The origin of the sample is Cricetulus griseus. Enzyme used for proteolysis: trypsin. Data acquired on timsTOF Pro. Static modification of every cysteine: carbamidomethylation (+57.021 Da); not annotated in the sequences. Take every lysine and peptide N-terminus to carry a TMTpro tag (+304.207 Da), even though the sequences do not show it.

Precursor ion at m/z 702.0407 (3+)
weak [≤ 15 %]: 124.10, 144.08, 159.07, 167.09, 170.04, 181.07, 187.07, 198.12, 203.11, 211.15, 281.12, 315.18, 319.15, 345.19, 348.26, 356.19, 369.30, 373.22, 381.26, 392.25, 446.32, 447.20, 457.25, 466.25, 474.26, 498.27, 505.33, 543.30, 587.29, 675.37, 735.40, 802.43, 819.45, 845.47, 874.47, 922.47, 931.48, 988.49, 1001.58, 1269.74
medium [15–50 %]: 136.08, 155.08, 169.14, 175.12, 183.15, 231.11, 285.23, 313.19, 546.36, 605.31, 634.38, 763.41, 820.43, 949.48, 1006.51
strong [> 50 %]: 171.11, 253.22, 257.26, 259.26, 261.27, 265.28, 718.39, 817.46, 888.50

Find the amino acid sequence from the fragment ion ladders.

Neutral mass 2103.100 Da (precursor m/z 702.0407, 3+).

y-ion series, C-terminus onward, starting at 19.018 (water plus a proton):
y1 175.12: +156.10 = R
y3 373.22: +198.10 = a gap that may be P + T (this step gives no order)
y4 474.26: +101.04 = T
y5 605.31: +131.05 = M
y6 718.39: +113.08 = L/I
y7 817.46: +99.07 = V
y8 888.50: +71.04 = A
y9 1001.58: +113.08 = L/I
Last y -> MH+ (whole peptide): 1102.53 = residues not identified by this step

Reading from the N-terminal end, the b series starts at a proton (1.007):
b1 392.25: +391.24 = S with the terminal +304.21
b2 505.33: +113.08 = L/I
b3 634.38: +129.05 = E
b4 763.41: +129.03 = E
b5 820.43: +57.02 = G
b6 949.48: +129.05 = E
b7 1006.51: +57.03 = G

b 1006.51 plus y 1001.58 differs from the neutral mass plus two protons by 97.02 = P

From these steps alone: SLEEGEGPLAVLMT[198.10]R. L stands for leucine or isoleucine, which have the same mass.

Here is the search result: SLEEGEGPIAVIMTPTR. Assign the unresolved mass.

198.10: PT, 198.100 by calculation
The whole peptide comes to 2103.121 Da, against 2103.100 measured.

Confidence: probable, 90%
Ion assignments: y1 (175.12) | y3 (373.22) | y4 (474.26) | y5 (605.31) | y6 (718.39) | y7 (817.46) | y8 (888.50) | y9 (1001.58) | b1 (392.25) | b2 (505.33) | b3 (634.38) | b4 (763.41) | b5 (820.43) | b6 (949.48) | b7 (1006.51) | y3-NH3 (356.19) | y4-NH3 (457.25) | y5-H2O (587.29) | b5-H2O (802.43) | b6-H2O (931.48) | b7-H2O (988.49)